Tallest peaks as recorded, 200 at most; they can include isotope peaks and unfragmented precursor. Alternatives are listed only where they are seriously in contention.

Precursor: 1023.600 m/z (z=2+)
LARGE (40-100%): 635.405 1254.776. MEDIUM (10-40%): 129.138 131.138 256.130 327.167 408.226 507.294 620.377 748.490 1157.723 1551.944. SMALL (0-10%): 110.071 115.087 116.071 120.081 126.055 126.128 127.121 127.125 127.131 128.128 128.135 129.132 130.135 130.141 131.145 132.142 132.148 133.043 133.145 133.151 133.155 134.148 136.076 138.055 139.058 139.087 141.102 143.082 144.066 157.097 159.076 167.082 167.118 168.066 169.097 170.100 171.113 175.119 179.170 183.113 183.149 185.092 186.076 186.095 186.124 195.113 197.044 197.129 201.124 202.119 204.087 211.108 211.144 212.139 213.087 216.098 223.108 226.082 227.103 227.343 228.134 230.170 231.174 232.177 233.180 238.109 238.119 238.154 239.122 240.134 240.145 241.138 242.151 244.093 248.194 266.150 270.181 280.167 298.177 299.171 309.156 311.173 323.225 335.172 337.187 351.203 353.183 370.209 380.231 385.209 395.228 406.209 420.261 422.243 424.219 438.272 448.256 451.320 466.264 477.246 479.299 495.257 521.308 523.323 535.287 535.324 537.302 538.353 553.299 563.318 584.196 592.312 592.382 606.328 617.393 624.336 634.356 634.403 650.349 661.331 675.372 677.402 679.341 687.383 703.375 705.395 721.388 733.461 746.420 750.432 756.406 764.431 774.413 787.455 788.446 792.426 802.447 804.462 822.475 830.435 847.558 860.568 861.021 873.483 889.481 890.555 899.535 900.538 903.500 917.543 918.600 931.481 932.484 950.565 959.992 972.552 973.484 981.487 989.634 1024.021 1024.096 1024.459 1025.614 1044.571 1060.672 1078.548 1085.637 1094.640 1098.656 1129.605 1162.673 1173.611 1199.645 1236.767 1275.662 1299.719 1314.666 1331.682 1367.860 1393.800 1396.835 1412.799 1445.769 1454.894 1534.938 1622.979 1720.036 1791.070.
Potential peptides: {"SPAAPAPSLPPAAAVLPSK[+304.2071]": "99%"}
Elemental formula: C88[13C]7H157N21[15N]2O26
Explained intensity: 79%
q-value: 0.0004
From protein: Reticulon-4 (Rtn4, Q9JK11)
Neutral mass: 2045.185 Da
Residues whose order the peaks leave open: S1-P2
Identified fragments:
115.087	int AA-28
126.128	tag reporter
127.121	tag reporter
127.125	tag reporter
127.131	tag reporter
128.128	tag reporter
128.135	tag reporter
129.132	tag reporter
129.138	tag reporter
130.135	tag reporter
130.141	tag reporter
131.138	tag reporter
131.145	tag reporter
132.142	tag reporter
132.148	tag reporter
133.145	tag reporter
133.151	tag reporter
133.155	tag reporter
134.148	tag reporter
141.102	int PA-28
143.082	int AA
157.097	a(2)
167.082	b(2)-18
167.118	int PP-28
169.097	int PA
170.100	int PA iso1
171.113	int AV
183.113	int SL-18
183.149	int LP-28
185.092	b(2)
186.095	b(2) iso1
195.113	int PP
201.124	int SL
211.144	int LP
228.134	a(3)
238.119	b(3)-18
239.122	b(3)-18 iso1
240.134	int PAA
241.138	int PAA iso1
242.151	int AAV
256.130	b(3)
266.150	int PAP
280.167	int PSL-18
298.177	int PSL
299.171	a(4)
309.156	b(4)-18
311.173	int AAPA
327.167	b(4)
337.187	int PAAP
353.183	int PAPS
395.228	int PSLP
406.209	b(5)-18
408.226	int PAAPA
424.219	b(5)
451.320	y(1)
466.264	int PAPSL
477.246	b(6)-18
495.257	b(6)
507.294	int PPAAAV
523.323	int PAAAVL
538.353	y(2)
563.318	int PAPSLP
592.312	b(7)
617.393	y(3)-18
635.405	y(3)
661.331	b(8)-18
679.341	b(8)
748.490	y(4)
764.431	a(9)
774.413	b(9)-18
792.426	b(9)
847.558	y(5)
889.481	b(10)
918.600	y(6)
989.634	y(7)
1060.672	y(8)
1157.723	y(9)
1199.645	b(14)
1236.767	y(10)-18
1254.776	y(10)
1367.860	y(11)
1454.894	y(12)
1551.944	y(13)
1622.979	y(14)
1720.036	y(15)
1791.070	y(16)

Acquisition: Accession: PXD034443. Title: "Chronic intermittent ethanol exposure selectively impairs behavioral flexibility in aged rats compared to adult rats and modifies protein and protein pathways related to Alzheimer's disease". Source organism: Rattus norvegicus. Experimental condition: material: hippocampus; time: young adult (8 weeks old at start); tmt mix: ethanol gavage and water gavage rats; fraction: 4. Digestion was done with trypsin. These spectra were measured on Q Exactive HF.